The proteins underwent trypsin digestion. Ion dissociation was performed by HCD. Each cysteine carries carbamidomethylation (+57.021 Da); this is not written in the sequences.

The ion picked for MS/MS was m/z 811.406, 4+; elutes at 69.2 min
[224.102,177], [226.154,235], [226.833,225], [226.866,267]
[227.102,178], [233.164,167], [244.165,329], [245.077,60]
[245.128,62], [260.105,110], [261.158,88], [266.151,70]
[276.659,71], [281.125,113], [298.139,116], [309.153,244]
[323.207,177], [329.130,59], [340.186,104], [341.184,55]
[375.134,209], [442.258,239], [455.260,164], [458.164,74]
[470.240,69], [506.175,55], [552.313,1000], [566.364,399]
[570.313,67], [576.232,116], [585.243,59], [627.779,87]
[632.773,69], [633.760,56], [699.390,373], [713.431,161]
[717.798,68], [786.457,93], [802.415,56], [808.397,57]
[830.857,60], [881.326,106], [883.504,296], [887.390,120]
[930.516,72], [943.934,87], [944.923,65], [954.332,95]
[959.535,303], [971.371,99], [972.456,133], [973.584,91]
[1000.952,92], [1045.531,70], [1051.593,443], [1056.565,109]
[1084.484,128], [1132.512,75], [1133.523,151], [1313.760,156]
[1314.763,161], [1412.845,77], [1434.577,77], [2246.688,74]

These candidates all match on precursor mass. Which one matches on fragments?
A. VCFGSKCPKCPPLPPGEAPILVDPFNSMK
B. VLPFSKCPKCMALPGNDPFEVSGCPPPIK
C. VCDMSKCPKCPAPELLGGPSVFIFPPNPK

It is C, VCDMSKCPKCPAPELLGGPSVFIFPPNPK. The b and y ions that match come to 2 for A, 0 for B and 18 for C.

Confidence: 90%
Explained peaks: 552.313 y5+, 699.390 y6+, 244.165 y2+, 959.535 y8+, 309.153 int PPN, 226.154 y2-H2O+, 375.134 b3+, 455.260 y4+, 1133.523 b21-H2O++, 972.456 b17++, 1084.484 b20-NH3++, 887.390 b15++, 298.139 int APE, 260.105 b2+, 881.326 b7+, 340.186 int PEL, 1000.952 b18++, 943.934 b16++, 1434.577 b12+, 276.659 y5++, 266.151 int PAP, 717.798 b12++, 830.857 b14++, 633.760 b10++, 506.175 b4+, 341.184 y3-NH3+